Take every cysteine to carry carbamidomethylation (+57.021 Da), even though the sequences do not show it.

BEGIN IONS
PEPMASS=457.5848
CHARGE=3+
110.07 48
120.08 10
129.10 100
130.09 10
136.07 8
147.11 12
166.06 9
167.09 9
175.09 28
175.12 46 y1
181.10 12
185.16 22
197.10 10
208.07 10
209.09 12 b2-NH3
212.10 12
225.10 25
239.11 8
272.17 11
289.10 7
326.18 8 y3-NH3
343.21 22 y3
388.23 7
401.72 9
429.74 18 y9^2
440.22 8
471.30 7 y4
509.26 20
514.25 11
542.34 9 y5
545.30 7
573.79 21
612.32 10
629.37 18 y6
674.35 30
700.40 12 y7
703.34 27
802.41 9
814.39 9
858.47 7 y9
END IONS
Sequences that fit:
- QPSSLSAASAKPAR (prob. 0.99)
Modified residues: none
Monoisotopic mass: 1369.7314 Da
Backbone bonds with an ion: 7 of 13
From protein: Deoxyribose-phosphate aldolase 2 (NCU00597, Q7SI54)
Location: 25-38
Taxon: Neurospora crassa
Observed mass: 1369.733 Da
Residues whose order the peaks leave open: Q1-L5, S6-A7, P12-A13

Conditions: Organism: Neurospora crassa. Recorded for this sample: strain: FGSC 2489; genotype: wild type; medium: Vogel's salts, pre-grown on 2% sucrose; treatment: D-xylose; dose: 2 mM; time: 2 minute. The digest was prepared with trypsin. Data acquired on Q Exactive.